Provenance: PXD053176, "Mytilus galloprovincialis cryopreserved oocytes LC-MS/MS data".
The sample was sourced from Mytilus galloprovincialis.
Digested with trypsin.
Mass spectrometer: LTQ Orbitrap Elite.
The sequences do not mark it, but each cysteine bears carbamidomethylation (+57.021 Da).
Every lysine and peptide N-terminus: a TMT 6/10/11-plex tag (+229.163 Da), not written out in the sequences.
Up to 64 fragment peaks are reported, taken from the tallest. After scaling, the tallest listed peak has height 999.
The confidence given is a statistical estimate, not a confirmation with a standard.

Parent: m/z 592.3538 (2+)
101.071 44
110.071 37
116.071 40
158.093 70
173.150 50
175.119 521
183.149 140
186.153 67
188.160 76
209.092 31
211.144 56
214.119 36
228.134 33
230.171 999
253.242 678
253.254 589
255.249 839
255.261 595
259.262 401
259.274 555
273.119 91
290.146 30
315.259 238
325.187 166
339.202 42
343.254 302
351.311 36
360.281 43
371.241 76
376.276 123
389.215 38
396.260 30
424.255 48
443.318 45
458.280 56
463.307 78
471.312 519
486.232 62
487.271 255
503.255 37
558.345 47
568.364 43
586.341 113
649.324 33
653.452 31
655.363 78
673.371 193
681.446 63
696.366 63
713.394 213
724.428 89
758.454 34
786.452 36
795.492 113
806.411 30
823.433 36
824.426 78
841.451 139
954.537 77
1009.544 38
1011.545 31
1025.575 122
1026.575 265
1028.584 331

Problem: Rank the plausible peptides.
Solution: IQPINVDR (very high, 99%)

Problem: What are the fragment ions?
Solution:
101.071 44 immonium Q
110.071 37 unassigned
116.071 40 unassigned
158.093 70 y_1-NH3+
173.150 50 unassigned
175.119 521 y_1+
183.149 140 unassigned
186.153 67 unassigned
188.160 76 unassigned
209.092 31 unassigned
211.144 56 unassigned
214.119 36 unassigned
228.134 33 unassigned
230.171 999 cleaved tag
253.242 678 unassigned
253.254 589 unassigned
255.249 839 unassigned
255.261 595 unassigned
259.262 401 unassigned
259.274 555 unassigned
273.119 91 y_2-NH3+
290.146 30 y_2+
315.259 238 a_1+
325.187 166 PIN internal
339.202 42 QPI internal
343.254 302 b_1+
351.311 36 unassigned
360.281 43 unassigned
371.241 76 unassigned
376.276 123 unassigned
389.215 38 y_3+
396.260 30 unassigned
424.255 48 PINV internal
443.318 45 a_2+
458.280 56 unassigned
463.307 78 unassigned
471.312 519 b_2+
486.232 62 y_4-NH3+
487.271 255 unassigned
503.255 37 y_4+
558.345 47 unassigned
568.364 43 b_3+
586.341 113 unassigned
649.324 33 unassigned
653.452 31 a_4+
655.363 78 unassigned
673.371 193 unassigned
681.446 63 b_4+
696.366 63 y_6-NH3+
713.394 213 y_6+
724.428 89 unassigned
758.454 34 unassigned
786.452 36 unassigned
795.492 113 b_5+
806.411 30 unassigned
823.433 36 y_7-H2O+
824.426 78 y_7-NH3+
841.451 139 y_7+
954.537 77 unassigned
1009.544 38 unassigned
1011.545 31 unassigned
1025.575 122 unassigned
1026.575 265 unassigned
1028.584 331 unassigned

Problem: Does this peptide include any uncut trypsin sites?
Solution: The peptide contains none.

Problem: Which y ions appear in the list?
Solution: y1, y2, y3, y4, y6 and y7.